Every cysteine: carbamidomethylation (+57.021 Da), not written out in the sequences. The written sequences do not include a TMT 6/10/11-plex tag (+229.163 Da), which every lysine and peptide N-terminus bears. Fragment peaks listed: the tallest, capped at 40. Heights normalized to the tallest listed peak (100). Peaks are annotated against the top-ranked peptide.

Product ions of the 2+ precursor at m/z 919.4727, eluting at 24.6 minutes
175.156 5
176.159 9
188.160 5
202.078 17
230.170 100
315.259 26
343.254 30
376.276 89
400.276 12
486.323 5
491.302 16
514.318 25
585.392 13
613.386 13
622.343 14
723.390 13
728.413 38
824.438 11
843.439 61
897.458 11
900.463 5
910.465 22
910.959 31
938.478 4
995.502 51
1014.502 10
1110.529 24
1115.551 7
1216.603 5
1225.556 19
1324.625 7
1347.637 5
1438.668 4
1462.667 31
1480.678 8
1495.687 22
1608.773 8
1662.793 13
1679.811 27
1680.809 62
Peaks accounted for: 230.170 [tag ion]; 376.276 [y1]; 843.439 [b6]; 995.502 [y7]; 728.413 [b5]; 1462.667 [b12]; 910.959 [precursor-NH3++]; 343.254 [b1]; 315.259 [a1]; 514.318 [b3]; 1110.529 [y8]; 910.465 [precursor-H2O++]; 1495.687 [y12]; 1225.556 [y9]; 491.302 [y2]; 622.343 [y3]; 613.386 [b4]; 723.390 [y4]; 585.392 [a4]; 400.276 [b2]; 824.438 [y5]; 1014.502 [b8]; 1324.625 [y10]; 1115.551 [b9]; 1216.603 [b10]; 486.323 [a3]; 900.463 [b7]; 1347.637 [b11]; 938.478 [y6]; 1438.668 [y11]
Match: IGNVDDGNTTMDK
Probability: 99%
Other contenders: none in contention
Molecular formula: C70[13C]8H130N18[15N]2O28S | Monoisotopic mass: 1836.9293 Da | Matched intensity: 81% | Cleavages seen: 12 of 12 | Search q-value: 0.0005 | Stretches of unproven order: none

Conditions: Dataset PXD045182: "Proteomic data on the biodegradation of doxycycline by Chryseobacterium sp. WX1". Origin (species): Chryseobacterium sp. P567. The sample: strain: WX1; material: cells; time: 24 h; medium: doxycycline degradation medium. Digestion enzyme: trypsin. Acquired on Orbitrap Exploris 480 with HCD.